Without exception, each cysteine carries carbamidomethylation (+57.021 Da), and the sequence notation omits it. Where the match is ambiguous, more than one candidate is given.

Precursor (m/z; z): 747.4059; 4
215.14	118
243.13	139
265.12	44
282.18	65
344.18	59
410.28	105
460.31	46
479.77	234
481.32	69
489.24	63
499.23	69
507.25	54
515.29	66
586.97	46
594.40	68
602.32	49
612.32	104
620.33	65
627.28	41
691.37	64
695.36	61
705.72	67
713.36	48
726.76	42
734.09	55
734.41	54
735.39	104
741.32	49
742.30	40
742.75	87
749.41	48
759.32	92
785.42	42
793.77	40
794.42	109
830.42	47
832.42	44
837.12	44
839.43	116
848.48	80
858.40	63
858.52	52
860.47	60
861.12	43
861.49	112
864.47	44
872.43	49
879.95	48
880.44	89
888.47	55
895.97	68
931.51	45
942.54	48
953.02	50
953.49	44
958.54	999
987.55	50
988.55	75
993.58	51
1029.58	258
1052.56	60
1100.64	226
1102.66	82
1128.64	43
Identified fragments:
mz,ion
215.14,a2
243.13,b2
265.12,int(TY)
282.18,int(PAL)
344.18,b3
410.28,int(IAKP)
460.31,y4
479.77,y8(2+)
489.24,b4-18
499.23,int(PLCQ)
507.25,b4
515.29,y9(2+)
602.32,b5-18
612.32,int(PLCQI)
620.33,b5
691.37,b6
713.36,int(PLCQIT)
861.49,y7
958.54,y8
987.55,b9
1029.58,y9
1100.64,b10
1128.64,y10
Best hit: IETYIAKPALPGTSTNSNVAPLCQITVK [0.90]
Theoretical neutral mass: 2985.5845 Da | Intensity explained: 55% | Bonds covered: 12 of 27 | Protein match: Zinc finger and BTB domain-containing protein 38 (ZBTB38, Q8NAP3) | Location: 815-842 | Precursor neutral mass: 2985.594 Da

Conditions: Taxonomy: Homo sapiens. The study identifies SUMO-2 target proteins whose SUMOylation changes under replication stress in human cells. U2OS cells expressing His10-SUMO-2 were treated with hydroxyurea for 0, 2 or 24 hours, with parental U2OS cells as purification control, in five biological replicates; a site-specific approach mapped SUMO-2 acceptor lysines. Conditions of this sample: strain: U2OS; treatment: hydroxyurea; time: 24 h; extract: His10-SUMO-2 conjugate purification (denaturing). Cleaved with trypsin. Peptides were fragmented with HCD.